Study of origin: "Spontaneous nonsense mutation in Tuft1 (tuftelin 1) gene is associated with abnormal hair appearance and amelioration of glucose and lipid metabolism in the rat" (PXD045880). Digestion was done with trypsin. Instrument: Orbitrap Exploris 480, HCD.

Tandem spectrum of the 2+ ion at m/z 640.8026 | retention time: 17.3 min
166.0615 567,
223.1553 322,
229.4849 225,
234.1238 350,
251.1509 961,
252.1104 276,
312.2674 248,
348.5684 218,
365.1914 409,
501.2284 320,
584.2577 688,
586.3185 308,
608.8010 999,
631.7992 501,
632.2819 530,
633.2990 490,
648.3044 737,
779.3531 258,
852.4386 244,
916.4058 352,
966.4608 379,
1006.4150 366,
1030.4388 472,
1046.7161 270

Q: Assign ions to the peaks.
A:
648.3044  y5
779.3531  y6
916.4058  y7
1030.4388  y8
584.2577  y9++
251.1509  b2
365.1914  b3
633.2990  b5
1006.4150  b8
223.1553  a2
608.8010  prec-CH4SO++
631.7992  prec-H2O++
632.2819  prec-NH3++
252.1104  internal-HN

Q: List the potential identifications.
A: IHNHMPEM[+15.9949]QK
Match confidence: 99%

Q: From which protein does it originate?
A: OXA1L, mitochondrial inner membrane protein (Oxa1l, D3ZRH1), residues 230 to 239.

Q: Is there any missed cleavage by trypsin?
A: Count: 0.